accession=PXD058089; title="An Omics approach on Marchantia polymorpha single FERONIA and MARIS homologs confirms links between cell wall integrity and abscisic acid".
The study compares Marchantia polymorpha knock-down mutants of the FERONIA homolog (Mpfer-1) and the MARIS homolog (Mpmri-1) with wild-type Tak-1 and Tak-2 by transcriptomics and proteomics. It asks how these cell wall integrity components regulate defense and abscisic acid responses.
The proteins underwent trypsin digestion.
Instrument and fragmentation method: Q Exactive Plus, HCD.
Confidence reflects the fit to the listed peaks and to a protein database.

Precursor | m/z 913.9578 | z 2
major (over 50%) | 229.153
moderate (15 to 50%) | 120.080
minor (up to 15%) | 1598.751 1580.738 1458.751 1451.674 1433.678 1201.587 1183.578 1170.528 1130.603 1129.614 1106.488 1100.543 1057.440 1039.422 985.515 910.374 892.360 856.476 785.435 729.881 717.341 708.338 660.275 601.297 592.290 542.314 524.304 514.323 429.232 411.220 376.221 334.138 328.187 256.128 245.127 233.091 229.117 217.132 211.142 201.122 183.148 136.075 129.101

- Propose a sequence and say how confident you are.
  LDVTLKDAEDTYSFPL
Match confidence: very high, 99%

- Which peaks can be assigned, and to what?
    120.080 Imm-F
  136.075 Imm-Y
  201.122 a2
  211.142 y2-H2O
  217.132 internal FP-CO
  229.117 b2
  229.153 y2
  245.127 internal FP
  328.187 b3
  376.221 y3
  411.220 b4-H2O
  429.232 b4
  514.323 a5
  524.304 b5-H2O
  542.314 b5
  592.290 b11-H2O²⁺
  601.297 b11²⁺
  717.341 b13-H2O²⁺
  785.435 b7
  856.476 b8
  985.515 b9
  1100.543 b10
  1183.578 b11-H2O
  1201.587 b11
  1433.678 b13-H2O
  1451.674 b13
  1580.738 b14-H2O
  1598.751 b14

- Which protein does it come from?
  Uncharacterized protein (Mp_5g18410, A0AAF6BJQ5), residues 212 to 227; number of other genes with the same peptide: 7.